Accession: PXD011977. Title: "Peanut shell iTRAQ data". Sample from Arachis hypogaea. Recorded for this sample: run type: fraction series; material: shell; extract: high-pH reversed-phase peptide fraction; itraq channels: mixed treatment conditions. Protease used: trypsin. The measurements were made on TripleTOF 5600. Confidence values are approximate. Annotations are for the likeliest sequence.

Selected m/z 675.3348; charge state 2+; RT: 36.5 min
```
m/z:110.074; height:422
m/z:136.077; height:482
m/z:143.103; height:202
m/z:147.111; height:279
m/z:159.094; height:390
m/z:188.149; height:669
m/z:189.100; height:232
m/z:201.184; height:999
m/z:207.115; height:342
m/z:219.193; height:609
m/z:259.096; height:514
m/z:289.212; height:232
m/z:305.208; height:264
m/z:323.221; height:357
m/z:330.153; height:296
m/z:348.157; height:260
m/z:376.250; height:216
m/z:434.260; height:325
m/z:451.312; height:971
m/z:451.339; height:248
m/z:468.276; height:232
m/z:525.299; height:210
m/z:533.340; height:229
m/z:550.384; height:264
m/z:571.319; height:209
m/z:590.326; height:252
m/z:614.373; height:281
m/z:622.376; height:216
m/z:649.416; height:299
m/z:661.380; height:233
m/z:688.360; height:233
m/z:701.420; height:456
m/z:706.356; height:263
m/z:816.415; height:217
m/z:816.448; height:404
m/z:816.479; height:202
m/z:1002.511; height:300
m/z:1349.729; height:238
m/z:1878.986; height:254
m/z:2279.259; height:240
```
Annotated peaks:
451.312 y1 +K(+304.21)
614.373 y2 +Y
701.420 y3 +S
816.448 y4 +D
1002.511 y5 +W
348.157 b3 +(+42.01)-ASF
136.077 immonium Y
159.094 immonium W
Ranked matches:
#1 (+42.01)-ASFWDSYK(+304.21)	99%
Modified residues: acetylation on the N-terminus and an iTRAQ 8-plex tag on K8 | Theoretical neutral mass: 1348.6606 Da | Precursor mass error: -4.1 ppm | Matched intensity: 26% | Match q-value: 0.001 | Residues the ladder does not order: A1-F3